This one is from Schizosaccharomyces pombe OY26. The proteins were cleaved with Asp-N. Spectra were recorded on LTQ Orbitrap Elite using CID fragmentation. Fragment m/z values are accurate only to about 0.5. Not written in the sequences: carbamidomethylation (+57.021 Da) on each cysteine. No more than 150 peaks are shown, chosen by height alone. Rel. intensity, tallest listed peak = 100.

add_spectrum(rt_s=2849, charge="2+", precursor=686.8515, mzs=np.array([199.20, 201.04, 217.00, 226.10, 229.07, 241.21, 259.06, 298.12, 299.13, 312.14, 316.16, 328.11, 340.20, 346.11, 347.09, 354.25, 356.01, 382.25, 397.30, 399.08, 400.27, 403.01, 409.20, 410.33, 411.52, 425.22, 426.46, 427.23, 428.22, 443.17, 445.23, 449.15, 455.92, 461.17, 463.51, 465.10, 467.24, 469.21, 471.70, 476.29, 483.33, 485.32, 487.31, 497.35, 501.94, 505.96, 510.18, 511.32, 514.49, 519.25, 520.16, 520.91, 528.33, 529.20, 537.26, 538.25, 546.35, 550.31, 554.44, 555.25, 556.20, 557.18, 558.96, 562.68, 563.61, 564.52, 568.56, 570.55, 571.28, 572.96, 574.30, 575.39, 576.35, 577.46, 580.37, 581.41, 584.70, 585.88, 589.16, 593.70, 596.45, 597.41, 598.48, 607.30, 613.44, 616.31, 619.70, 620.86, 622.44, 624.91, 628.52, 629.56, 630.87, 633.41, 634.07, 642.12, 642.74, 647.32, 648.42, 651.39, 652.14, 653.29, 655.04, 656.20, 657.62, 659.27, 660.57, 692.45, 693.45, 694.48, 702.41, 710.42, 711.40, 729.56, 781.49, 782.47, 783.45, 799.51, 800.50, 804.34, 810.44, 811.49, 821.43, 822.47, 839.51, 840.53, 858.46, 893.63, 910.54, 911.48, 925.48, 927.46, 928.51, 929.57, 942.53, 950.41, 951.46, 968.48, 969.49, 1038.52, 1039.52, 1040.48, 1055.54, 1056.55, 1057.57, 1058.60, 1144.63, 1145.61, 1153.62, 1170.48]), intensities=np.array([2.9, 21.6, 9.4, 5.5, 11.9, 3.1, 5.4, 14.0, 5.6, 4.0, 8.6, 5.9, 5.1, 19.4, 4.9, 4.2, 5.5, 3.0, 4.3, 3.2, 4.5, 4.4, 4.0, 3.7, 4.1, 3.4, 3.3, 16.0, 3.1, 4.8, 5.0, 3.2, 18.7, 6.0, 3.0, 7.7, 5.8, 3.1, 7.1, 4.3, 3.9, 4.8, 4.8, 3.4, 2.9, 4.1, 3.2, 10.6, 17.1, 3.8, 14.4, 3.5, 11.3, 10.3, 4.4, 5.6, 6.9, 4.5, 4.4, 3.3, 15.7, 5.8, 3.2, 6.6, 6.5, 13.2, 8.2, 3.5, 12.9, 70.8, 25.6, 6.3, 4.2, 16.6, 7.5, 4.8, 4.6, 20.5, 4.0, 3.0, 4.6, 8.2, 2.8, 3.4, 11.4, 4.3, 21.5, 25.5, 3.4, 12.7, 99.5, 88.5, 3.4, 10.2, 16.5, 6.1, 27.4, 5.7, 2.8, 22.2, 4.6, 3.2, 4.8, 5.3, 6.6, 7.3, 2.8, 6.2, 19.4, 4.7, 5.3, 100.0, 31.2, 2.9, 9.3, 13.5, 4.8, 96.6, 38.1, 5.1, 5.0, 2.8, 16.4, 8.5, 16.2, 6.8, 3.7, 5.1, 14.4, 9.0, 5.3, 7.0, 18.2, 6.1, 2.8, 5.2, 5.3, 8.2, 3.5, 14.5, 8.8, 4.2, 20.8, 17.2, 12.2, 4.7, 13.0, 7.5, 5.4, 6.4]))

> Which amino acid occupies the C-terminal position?
Alanine, written A.

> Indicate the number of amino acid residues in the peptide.
It has 12 residues.

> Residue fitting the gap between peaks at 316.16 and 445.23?
Between the peaks lies a gap of 129.07, matching glutamate (E), for which the residue mass is 129.04.

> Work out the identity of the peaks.
702.41 = y6 | 799.51 = y7 | 928.51 = y8 | 1057.57 = y9 | 1144.63 = y10 | 572.96 = y10^2 | 229.07 = b2 | 316.16 = b3 | 445.23 = b4 | 927.46 = b8 | 298.12 = b3-18 | 427.23 = b4-18 | 556.20 = b5-18 | 1038.52 = b9-18 | 1153.62 = b10-17 | 546.35 = a5 | 574.30 = b5 or y5 | 781.49 = y7-18 or b7-18 | 782.47 = y7-17 or b7-17 | 910.54 = y8-18 or b8-17 | 557.18 = b5-18 M+1 | 800.50 = y7 M+1 | 929.57 = y8 M+1 | 1058.60 = y9 M+1 | 1145.61 = y10 M+1

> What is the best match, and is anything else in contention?
DLSEEPKKENIA
Confidence in the match: 0.99